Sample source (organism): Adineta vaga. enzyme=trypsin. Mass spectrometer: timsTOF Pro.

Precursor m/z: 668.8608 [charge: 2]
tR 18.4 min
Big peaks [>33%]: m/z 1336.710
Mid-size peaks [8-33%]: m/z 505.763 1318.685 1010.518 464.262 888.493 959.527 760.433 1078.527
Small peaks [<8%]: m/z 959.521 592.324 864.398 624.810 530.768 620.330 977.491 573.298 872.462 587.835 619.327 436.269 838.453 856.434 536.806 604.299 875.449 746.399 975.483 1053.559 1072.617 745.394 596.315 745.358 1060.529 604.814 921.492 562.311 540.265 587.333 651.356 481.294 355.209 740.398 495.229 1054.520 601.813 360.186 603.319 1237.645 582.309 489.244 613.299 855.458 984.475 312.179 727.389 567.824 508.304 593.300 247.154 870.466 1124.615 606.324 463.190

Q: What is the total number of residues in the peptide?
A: The peptide is 11 residues long.

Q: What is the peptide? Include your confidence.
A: VNIHQFVTNHK (prob. 0.99)

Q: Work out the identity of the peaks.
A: y6 at 745.394, y8 at 1010.518, y8^2+ at 505.763, y9^2+ at 562.311, y10 at 1237.645, y10^2+ at 619.327, b4 at 464.262, b5 at 592.324, b7 at 838.453, b9 at 1053.559, y6-H2O at 727.389, y7-H2O at 855.458, y7-NH3 at 856.434, b8-H2O at 921.492, a4 at 436.269, prec at 1336.710

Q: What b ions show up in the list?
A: b4, b5, b7 and b9.